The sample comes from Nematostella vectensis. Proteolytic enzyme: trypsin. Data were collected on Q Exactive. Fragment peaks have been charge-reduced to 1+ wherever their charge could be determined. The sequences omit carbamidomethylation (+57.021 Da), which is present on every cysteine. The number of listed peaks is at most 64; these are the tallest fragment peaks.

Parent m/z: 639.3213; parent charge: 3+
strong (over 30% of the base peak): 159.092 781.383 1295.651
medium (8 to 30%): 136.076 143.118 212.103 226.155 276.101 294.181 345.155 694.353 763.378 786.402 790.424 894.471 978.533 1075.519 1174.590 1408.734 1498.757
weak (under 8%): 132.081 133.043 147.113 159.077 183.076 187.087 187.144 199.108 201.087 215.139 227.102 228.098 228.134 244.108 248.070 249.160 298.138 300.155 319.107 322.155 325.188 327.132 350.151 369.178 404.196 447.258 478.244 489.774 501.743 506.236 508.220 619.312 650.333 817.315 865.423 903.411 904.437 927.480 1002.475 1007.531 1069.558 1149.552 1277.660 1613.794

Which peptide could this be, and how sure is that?
TGWYLPEAAHPYHVFK
Match probability: 0.99

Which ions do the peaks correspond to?
imm. Y at 136.076, y1 at 147.113, b2 at 159.077, imm. W at 159.092, int(EA-H2O) at 183.076, int(PE-CO) at 199.108, int(EA) at 201.087, int(PE) at 227.102, int(GW) at 244.108, y2 at 294.181, int(PEA) at 298.138, int(WY-CO) at 322.155, b3 at 345.155, int(WY) at 350.151, int(PEAA) at 369.178, int(PEAAH) at 506.236, b4 at 508.220, y13²⁺ at 786.402, y6 at 790.424, y7 at 927.480, y9 at 1069.558, y11 at 1295.651, y12 at 1408.734

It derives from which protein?
DJ-1/PfpI domain-containing protein (NEMVEDRAFT_v1g231045, A7SWG9), residues 21 to 36 (other genes whose proteins hold it: 2).

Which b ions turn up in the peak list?
b2, b3 and b4.

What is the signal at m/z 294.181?
mz=294.181; ion=y2; description=the last 2 residues (FK), charge 1+